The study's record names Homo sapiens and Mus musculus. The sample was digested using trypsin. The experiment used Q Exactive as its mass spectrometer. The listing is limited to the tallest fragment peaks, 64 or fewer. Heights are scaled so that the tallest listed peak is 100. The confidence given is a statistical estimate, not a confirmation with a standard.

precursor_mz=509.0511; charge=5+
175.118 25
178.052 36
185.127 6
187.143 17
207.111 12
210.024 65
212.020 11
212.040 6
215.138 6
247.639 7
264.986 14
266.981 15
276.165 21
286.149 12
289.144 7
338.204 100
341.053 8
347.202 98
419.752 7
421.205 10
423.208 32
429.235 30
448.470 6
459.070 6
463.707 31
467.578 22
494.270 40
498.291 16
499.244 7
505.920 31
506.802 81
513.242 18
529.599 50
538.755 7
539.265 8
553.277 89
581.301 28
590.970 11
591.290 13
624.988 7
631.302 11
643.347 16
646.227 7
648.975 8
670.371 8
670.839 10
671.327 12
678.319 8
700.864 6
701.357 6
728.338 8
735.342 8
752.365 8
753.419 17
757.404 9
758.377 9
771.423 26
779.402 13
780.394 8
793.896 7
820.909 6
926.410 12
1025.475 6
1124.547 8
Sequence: ERHPGSFDVVHVKDAN(deam)GNSFATR - 0.85 or ERHPGSFDVVHVKDANGNSFATR at M+1 - 0.05
Either deamidation, or the instrument picked a heavier isotope.
Error: +1.4 ppm
Matched intensity: 31%
Bond coverage: 13 of 22
Neutral mass: 2540.219 Da
Residues the ladder does not order: E1-R2, P4-G5, S6-D8, V12-N16, G17-N18
Explained peaks (first sequence): 175.118 -> y1+ +R, 276.165 -> y2+ +T, 347.202 -> y3+ +A, 494.270 -> y4+ +F, 247.639 -> y4++, 581.301 -> y5+ +S, 752.365 -> y7+ +GN, 286.149 -> b2+ +ER, 423.208 -> b3+ +H, 289.144 -> b5++ +PG, 926.410 -> b8+ +SFD, 463.707 -> b8++, 1025.475 -> b9+ +V, 513.242 -> b9++, 1124.547 -> b10+ +V, 631.302 -> b11++ +H, 421.205 -> b11+++, 678.319 -> y6-NH3+, 735.342 -> y7-NH3+